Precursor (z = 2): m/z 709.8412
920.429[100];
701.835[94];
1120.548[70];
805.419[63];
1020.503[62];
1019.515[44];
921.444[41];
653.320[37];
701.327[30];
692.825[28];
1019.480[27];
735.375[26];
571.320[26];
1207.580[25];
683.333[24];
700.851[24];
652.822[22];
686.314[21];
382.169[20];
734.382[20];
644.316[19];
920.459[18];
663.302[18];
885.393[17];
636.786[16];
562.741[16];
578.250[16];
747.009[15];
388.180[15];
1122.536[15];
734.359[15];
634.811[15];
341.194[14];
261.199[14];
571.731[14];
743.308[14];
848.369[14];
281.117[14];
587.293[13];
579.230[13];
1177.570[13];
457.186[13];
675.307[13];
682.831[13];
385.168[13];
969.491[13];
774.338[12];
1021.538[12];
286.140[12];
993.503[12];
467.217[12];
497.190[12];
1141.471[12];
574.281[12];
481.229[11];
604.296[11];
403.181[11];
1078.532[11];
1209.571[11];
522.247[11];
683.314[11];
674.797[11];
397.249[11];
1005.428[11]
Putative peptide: NPSTVDAYSSHLK (99%)
Neutral mass: 1417.668 Da; Order taken from the database: H11-L12
Marked peaks: 281.117 is b3-H2O, 382.169 is b4-H2O, 397.249 is y3, 403.181 is STVD internal, 481.229 is b5-H2O, 571.320 is y5, 571.731 is b11-NH3^2+, 604.296 is y11^2+, 636.786 is b12^2+, 644.316 is y12-NH3^2+, 652.822 is y12^2+, 700.851 is precursor-H2O^2+, 701.327 is precursor-NH3^2+, 734.382 is y6, 805.419 is y7, 848.369 is b8, 920.459 is y8, 1005.428 is b10-NH3, 1019.515 is y9, 1120.548 is y10, 1141.471 is b11-H2O, 1207.580 is y11

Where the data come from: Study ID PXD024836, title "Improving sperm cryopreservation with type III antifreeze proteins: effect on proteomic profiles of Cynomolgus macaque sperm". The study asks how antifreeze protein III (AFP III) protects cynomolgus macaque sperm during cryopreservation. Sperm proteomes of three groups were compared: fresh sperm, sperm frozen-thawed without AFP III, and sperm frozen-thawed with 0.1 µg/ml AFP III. Recorded for this sample: organism: Macaca fascicularis; material: sperm. Enzyme used for proteolysis: trypsin. Which instrument? timsTOF Pro.